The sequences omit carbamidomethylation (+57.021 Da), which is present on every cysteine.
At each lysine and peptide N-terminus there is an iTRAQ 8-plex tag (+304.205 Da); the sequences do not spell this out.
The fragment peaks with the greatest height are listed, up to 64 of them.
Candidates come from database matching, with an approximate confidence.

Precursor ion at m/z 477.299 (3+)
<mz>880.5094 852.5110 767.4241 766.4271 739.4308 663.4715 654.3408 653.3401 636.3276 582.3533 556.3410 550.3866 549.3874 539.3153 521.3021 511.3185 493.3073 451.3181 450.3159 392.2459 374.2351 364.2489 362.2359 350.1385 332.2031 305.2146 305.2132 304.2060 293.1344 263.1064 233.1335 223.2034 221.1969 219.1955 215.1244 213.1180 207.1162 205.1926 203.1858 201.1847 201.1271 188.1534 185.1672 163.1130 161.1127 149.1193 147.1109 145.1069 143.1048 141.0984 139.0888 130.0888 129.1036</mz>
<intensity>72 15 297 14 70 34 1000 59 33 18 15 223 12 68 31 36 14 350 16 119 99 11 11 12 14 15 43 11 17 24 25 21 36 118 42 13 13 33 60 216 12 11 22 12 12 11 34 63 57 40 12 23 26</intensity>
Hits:
  SFDLLVK - 0.99
Mods: only the fixed ones; Formula: C53[13C]14H112N14[15N]2O17; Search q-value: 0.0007; Protein: Calcyclin-binding protein (Cacybp, Q9CXW3); Location: 113-119; Taxon: Mus musculus
Annotation: 305.21: whole tag, 364.25: a1, 392.25: b1, 451.32: y1, 511.32: a2, 521.30: b2-18, 539.32: b2, 550.39: y2, 636.33: b3-18, 654.34: b3, 663.47: y3, 739.43: a4, 767.42: b4, 852.51: a5, 880.51: b5

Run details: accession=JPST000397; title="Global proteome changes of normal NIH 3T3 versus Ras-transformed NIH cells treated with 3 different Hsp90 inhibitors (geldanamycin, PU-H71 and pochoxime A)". The sample material stems from Mus musculus. Sample details: material: cultured fibroblast cells; time: 24 h treatment; medium: DMEM with 10% fetal bovine serum; mixed in run: normal NIH-3T3 and Ras-transformed NIH-3T3 cells treated with vehicle (DMSO), geldanamycin, PU-H71 or pochoxime A. Peptides were produced with trypsin as the protease. The instrument used was TripleTOF 5600.